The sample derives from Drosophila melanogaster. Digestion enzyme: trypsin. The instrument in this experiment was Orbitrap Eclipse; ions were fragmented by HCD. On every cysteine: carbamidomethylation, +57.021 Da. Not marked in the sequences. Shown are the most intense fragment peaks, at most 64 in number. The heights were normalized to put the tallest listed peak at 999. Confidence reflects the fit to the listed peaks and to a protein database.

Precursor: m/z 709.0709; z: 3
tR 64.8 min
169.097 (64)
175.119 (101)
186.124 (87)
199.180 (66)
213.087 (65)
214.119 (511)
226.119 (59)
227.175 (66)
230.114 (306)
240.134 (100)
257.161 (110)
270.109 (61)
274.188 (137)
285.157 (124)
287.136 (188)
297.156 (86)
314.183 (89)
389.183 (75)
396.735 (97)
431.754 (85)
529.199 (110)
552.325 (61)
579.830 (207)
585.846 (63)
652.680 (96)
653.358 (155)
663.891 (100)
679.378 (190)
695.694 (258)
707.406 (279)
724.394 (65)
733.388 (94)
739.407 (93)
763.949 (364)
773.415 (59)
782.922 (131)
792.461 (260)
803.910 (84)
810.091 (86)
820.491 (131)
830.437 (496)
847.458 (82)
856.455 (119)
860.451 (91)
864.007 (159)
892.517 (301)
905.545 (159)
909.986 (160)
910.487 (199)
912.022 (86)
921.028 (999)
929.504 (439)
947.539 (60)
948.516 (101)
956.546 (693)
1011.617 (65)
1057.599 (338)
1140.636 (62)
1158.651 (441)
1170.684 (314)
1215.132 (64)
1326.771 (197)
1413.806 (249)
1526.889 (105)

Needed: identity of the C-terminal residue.
Arginine, symbol R.

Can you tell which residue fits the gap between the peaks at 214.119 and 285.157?
Delta = 71.038; match: alanine (A) (residue mass 71.037).

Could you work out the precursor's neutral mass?
Applying (m/z − 1.00728) × 3 yields 2124.191 Da.

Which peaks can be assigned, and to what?
y1	175.119
y2	274.188
y6	773.415
y7	830.437
y8	929.504
y9	1057.599
y10	1170.684
y10++	585.846
y12	1326.771
y12++	663.891
y13	1413.806
y13++	707.406
y14	1526.889
y14++	763.949
y15++	820.491
y16++	864.007
y17++	892.517
y18++	921.028
y19++	956.546
b3	214.119
b4	285.157
b11	856.455
y2-NH3	257.161
y18-H2O++	912.022
y19-H2O++	947.539
a3	186.124
internal-IL-CO	199.180
internal-IL	227.175

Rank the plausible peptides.
GGVAGGSILSGVLKVGQEIEVR - 99%

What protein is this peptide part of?
Eukaryotic translation initiation factor 2 subunit 3 (eIF2gamma, Q24208), residues 275 to 296.

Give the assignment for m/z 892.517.
m/z 892.517 is due to y17++, that is, the last 17 residues (GSILSGVLKVGQEIEVR), charge 2+.

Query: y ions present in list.
y1, y2, y6, y7, y8, y9, y10, y12, y13, y14, y15, y16, y17, y18 and y19.